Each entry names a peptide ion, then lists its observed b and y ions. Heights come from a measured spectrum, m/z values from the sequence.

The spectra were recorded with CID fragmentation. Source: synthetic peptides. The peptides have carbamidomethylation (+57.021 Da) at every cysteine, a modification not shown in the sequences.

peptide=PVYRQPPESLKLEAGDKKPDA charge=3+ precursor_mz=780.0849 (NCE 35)
```
mass:302.13, height:14, label:y3
mass:337.18, height:1, label:y6^2
mass:360.19, height:1, label:b3
mass:371.21, height:1, label:b6^2
mass:401.21, height:1, label:y8^2
mass:419.73, height:1, label:b7^2
mass:430.23, height:6, label:y4
mass:465.73, height:1, label:y9^2
mass:484.25, height:2, label:b8^2
mass:516.29, height:4, label:b4
mass:522.27, height:3, label:y10^2
mass:527.77, height:3, label:b9^2
mass:558.32, height:16, label:y5
mass:584.31, height:3, label:b10^2
mass:586.32, height:3, label:y11^2
mass:642.86, height:2, label:y12^2
mass:644.35, height:10, label:b5
mass:648.36, height:8, label:b11^2
mass:673.35, height:4, label:y6
mass:686.38, height:6, label:y13^2
mass:704.90, height:22, label:b12^2
mass:730.37, height:8, label:y7
mass:741.40, height:2, label:b6
mass:750.90, height:41, label:y14^2
mass:769.42, height:7, label:b13^2
mass:799.43, height:1, label:y15^2
mass:801.41, height:7, label:y8
mass:804.94, height:6, label:b14^2
mass:833.45, height:3, label:b15^2
mass:838.46, height:1, label:b7
mass:847.95, height:3, label:y16^2
mass:890.97, height:54, label:b16^2
mass:930.45, height:9, label:y9
mass:955.01, height:31, label:b17^2
mass:967.50, height:10, label:b8
mass:1019.06, height:100, label:b18^2
mass:1043.54, height:12, label:y10
mass:1054.53, height:5, label:b9
mass:1067.59, height:1, label:b19^2
mass:1071.56, height:2, label:y19^2
mass:1121.10, height:1, label:y20^2
mass:1125.10, height:1, label:b20^2
mass:1167.62, height:16, label:b10
mass:1171.63, height:2, label:y11
mass:1284.72, height:1, label:y12
mass:1295.71, height:3, label:b11
mass:1371.75, height:1, label:y13
mass:1408.79, height:1, label:b12
mass:1500.79, height:1, label:y14
mass:1537.84, height:1, label:b13
mass:1597.84, height:1, label:y15
mass:1608.87, height:1, label:b14
mass:1665.90, height:1, label:b15
mass:1694.90, height:1, label:y16
mass:1780.92, height:1, label:b16
mass:1909.02, height:1, label:b17
```

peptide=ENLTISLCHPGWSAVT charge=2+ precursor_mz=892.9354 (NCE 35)
```
mass:357.18, height:2, label:b3
mass:377.20, height:4, label:y4
mass:458.22, height:5, label:b4
mass:507.73, height:2, label:y9^2
mass:563.28, height:4, label:y5
mass:571.31, height:8, label:b5
mass:583.29, height:2, label:b10^2
mass:620.30, height:1, label:y6
mass:658.34, height:5, label:b6
mass:664.33, height:1, label:y12^2
mass:704.84, height:2, label:b12^2
mass:714.85, height:3, label:y13^2
mass:717.36, height:14, label:y7
mass:771.39, height:7, label:y14^2
mass:771.42, height:7, label:b7
mass:783.87, height:26, label:b14^2
mass:828.41, height:3, label:y15^2
mass:833.41, height:100, label:b15^2
mass:854.42, height:15, label:y8
mass:931.46, height:2, label:b8
mass:1014.45, height:25, label:y9
mass:1068.51, height:12, label:b9
mass:1127.53, height:16, label:y10
mass:1214.56, height:71, label:y11
mass:1222.59, height:1, label:b11
mass:1327.65, height:10, label:y12
mass:1408.67, height:14, label:b12
mass:1428.69, height:7, label:y13
mass:1495.70, height:2, label:b13
mass:1541.78, height:1, label:y14
mass:1566.74, height:2, label:b14
```

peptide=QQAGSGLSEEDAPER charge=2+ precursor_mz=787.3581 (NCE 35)
```
mass:257.12, height:4, label:b2
mass:304.16, height:1, label:y2
mass:328.16, height:3, label:b3
mass:385.18, height:2, label:b4
mass:401.21, height:80, label:y3
mass:423.19, height:1, label:y7^2
mass:472.22, height:64, label:b5
mass:472.25, height:64, label:y4
mass:523.24, height:2, label:y9^2
mass:529.24, height:1, label:b6
mass:551.75, height:1, label:y10^2
mass:587.28, height:28, label:y5
mass:595.27, height:2, label:y11^2
mass:623.78, height:6, label:y12^2
mass:642.32, height:6, label:b7
mass:659.30, height:22, label:y13^2
mass:716.32, height:30, label:y6
mass:723.33, height:4, label:y14^2
mass:729.35, height:2, label:b8
mass:845.36, height:28, label:y7
mass:858.40, height:3, label:b9
mass:932.40, height:100, label:y8
mass:987.44, height:2, label:b10
mass:1045.48, height:14, label:y9
mass:1102.46, height:53, label:b11
mass:1102.50, height:53, label:y10
mass:1173.50, height:11, label:b12
mass:1189.53, height:11, label:y11
mass:1246.55, height:18, label:y12
mass:1270.55, height:1, label:b13
mass:1317.59, height:22, label:y13
mass:1399.60, height:2, label:b14
mass:1445.65, height:1, label:y14
```

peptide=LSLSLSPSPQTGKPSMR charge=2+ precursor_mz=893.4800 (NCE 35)
```
mass:306.16, height:1, label:y2
mass:314.21, height:1, label:b3
mass:393.19, height:1, label:y3
mass:401.24, height:2, label:b4
mass:490.24, height:31, label:y4
mass:501.26, height:6, label:y9^2
mass:514.32, height:1, label:b5
mass:544.78, height:2, label:y10^2
mass:593.31, height:11, label:y11^2
mass:601.36, height:2, label:b6
mass:618.34, height:3, label:y5
mass:636.82, height:19, label:y12^2
mass:675.36, height:8, label:y6
mass:693.36, height:7, label:y13^2
mass:697.39, height:2, label:b14^2
mass:698.41, height:1, label:b7
mass:736.88, height:12, label:y14^2
mass:740.90, height:1, label:b15^2
mass:776.41, height:7, label:y7
mass:785.44, height:2, label:b8
mass:793.42, height:12, label:y15^2
mass:806.42, height:1, label:b16^2
mass:882.49, height:1, label:b9
mass:904.47, height:1, label:y8
mass:1001.52, height:24, label:y9
mass:1010.55, height:1, label:b10
mass:1088.55, height:7, label:y10
mass:1111.60, height:2, label:b11
mass:1168.62, height:5, label:b12
mass:1185.60, height:100, label:y11
mass:1272.64, height:40, label:y12
mass:1296.72, height:10, label:b13
mass:1385.72, height:5, label:y13
mass:1393.77, height:1, label:b14
mass:1472.75, height:3, label:y14
mass:1480.80, height:1, label:b15
mass:1585.84, height:1, label:y15
mass:1611.84, height:2, label:b16
mass:1672.87, height:1, label:y16
```

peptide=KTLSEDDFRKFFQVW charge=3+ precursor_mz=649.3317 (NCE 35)
```
mass:205.10, height:5, label:y1
mass:230.15, height:1, label:b2
mass:280.16, height:1, label:b5^2
mass:304.17, height:5, label:y2
mass:337.67, height:1, label:b6^2
mass:343.23, height:1, label:b3
mass:395.18, height:1, label:b7^2
mass:430.27, height:1, label:b4
mass:432.22, height:2, label:y3
mass:468.72, height:3, label:b8^2
mass:546.77, height:5, label:b9^2
mass:559.31, height:2, label:b5
mass:579.29, height:82, label:y4
mass:579.32, height:82, label:y8^2
mass:610.82, height:2, label:b10^2
mass:636.83, height:7, label:y9^2
mass:674.34, height:4, label:b6
mass:684.35, height:3, label:b11^2
mass:694.34, height:4, label:y10^2
mass:726.36, height:2, label:y5
mass:757.89, height:6, label:b12^2
mass:758.86, height:3, label:y11^2
mass:789.36, height:56, label:b7
mass:802.38, height:5, label:y12^2
mass:821.91, height:21, label:b13^2
mass:854.46, height:4, label:y6
mass:858.92, height:34, label:y13^2
mass:871.45, height:41, label:b14^2
mass:909.45, height:100, label:y14^2
mass:936.43, height:1, label:b8
mass:1010.56, height:1, label:y7
mass:1092.53, height:2, label:b9
mass:1157.63, height:1, label:y8
mass:1220.63, height:1, label:b10
mass:1272.65, height:1, label:y9
mass:1367.70, height:1, label:b11
mass:1387.68, height:1, label:y10
mass:1514.76, height:1, label:b12
mass:1516.72, height:1, label:y11
mass:1603.75, height:1, label:y12
```

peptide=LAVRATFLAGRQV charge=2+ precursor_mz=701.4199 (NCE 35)
```
mass:246.14, height:3, label:y2
mass:284.20, height:1, label:b3
mass:306.70, height:1, label:b6^2
mass:322.20, height:1, label:y6^2
mass:380.23, height:1, label:b7^2
mass:402.25, height:2, label:y3
mass:436.77, height:9, label:b8^2
mass:440.30, height:20, label:b4
mass:446.26, height:1, label:y8^2
mass:459.27, height:13, label:y4
mass:472.29, height:2, label:b9^2
mass:511.34, height:6, label:b5
mass:530.30, height:30, label:y5
mass:559.83, height:7, label:y10^2
mass:578.85, height:100, label:b11^2
mass:609.36, height:7, label:y11^2
mass:612.38, height:13, label:b6
mass:642.88, height:61, label:b12^2
mass:643.39, height:61, label:y6
mass:644.88, height:11, label:y12^2
mass:759.45, height:12, label:b7
mass:790.46, height:15, label:y7
mass:872.54, height:85, label:b8
mass:891.50, height:22, label:y8
mass:943.57, height:32, label:b9
mass:962.54, height:43, label:y9
mass:1000.59, height:13, label:b10
mass:1118.64, height:1, label:y10
mass:1156.69, height:6, label:b11
mass:1284.75, height:1, label:b12
mass:1288.75, height:1, label:y12
```

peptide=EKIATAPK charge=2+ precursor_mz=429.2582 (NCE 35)
```
mass:147.11, height:12, label:y1
mass:244.15, height:27, label:y5^2
mass:244.17, height:27, label:y2
mass:258.14, height:10, label:b2
mass:272.16, height:8, label:b5^2
mass:300.69, height:5, label:y6^2
mass:307.68, height:4, label:b6^2
mass:315.20, height:47, label:y3
mass:356.21, height:11, label:b7^2
mass:364.74, height:36, label:y7^2
mass:371.23, height:43, label:b3
mass:416.25, height:48, label:y4
mass:442.27, height:4, label:b4
mass:487.29, height:58, label:y5
mass:543.31, height:50, label:b5
mass:600.37, height:100, label:y6
mass:614.35, height:12, label:b6
mass:711.40, height:6, label:b7
mass:728.47, height:3, label:y7
```

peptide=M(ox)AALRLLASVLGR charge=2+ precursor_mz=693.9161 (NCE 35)
```
mass:219.08, height:3, label:b2
mass:232.14, height:4, label:y2
mass:290.12, height:8, label:b3
mass:345.22, height:11, label:y3
mass:358.23, height:4, label:y7^2
mass:393.24, height:6, label:b7^2
mass:403.20, height:6, label:b4
mass:444.29, height:6, label:y4
mass:472.27, height:9, label:b9^2
mass:531.32, height:39, label:y5
mass:549.36, height:36, label:y10^2
mass:559.30, height:98, label:b5
mass:578.35, height:3, label:b11^2
mass:584.88, height:31, label:y11^2
mass:602.36, height:39, label:y6
mass:620.40, height:38, label:y12^2
mass:672.39, height:100, label:b6
mass:715.45, height:21, label:y7
mass:785.47, height:12, label:b7
mass:828.53, height:49, label:y8
mass:856.51, height:12, label:b8
mass:943.54, height:19, label:b9
mass:984.63, height:1, label:y9
mass:1042.61, height:30, label:b10
mass:1155.69, height:16, label:b11
mass:1168.75, height:2, label:y11
mass:1212.71, height:24, label:b12
mass:1239.79, height:7, label:y12
```

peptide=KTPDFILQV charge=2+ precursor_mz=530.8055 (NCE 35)
```
mass:221.62, height:1, label:b4^2
mass:230.15, height:11, label:b2
mass:246.14, height:23, label:y2
mass:295.15, height:1, label:b5^2
mass:327.20, height:1, label:b3
mass:351.69, height:2, label:b6^2
mass:359.23, height:33, label:y3
mass:408.24, height:43, label:b7^2
mass:442.23, height:7, label:b4
mass:472.27, height:100, label:b8^2
mass:472.31, height:100, label:y4
mass:589.30, height:19, label:b5
mass:619.38, height:4, label:y5
mass:702.38, height:74, label:b6
mass:734.41, height:1, label:y6
mass:815.47, height:74, label:b7
mass:831.46, height:18, label:y7
mass:932.51, height:1, label:y8
mass:943.52, height:38, label:b8
```

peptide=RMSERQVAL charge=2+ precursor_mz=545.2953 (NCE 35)
```
mass:203.14, height:21, label:y2
mass:288.15, height:13, label:b2
mass:302.21, height:2, label:y3
mass:330.67, height:56, label:b5^2
mass:358.21, height:2, label:y6^2
mass:375.18, height:8, label:b3
mass:394.70, height:68, label:b6^2
mass:401.72, height:2, label:y7^2
mass:430.27, height:61, label:y4
mass:444.23, height:42, label:b7^2
mass:467.24, height:2, label:y8^2
mass:479.75, height:80, label:b8^2
mass:504.22, height:98, label:b4
mass:586.37, height:100, label:y5
mass:660.32, height:35, label:b5
mass:715.41, height:9, label:y6
mass:788.38, height:1, label:b6
mass:802.44, height:45, label:y7
mass:887.45, height:1, label:b7
mass:933.48, height:62, label:y8
mass:958.49, height:1, label:b8
```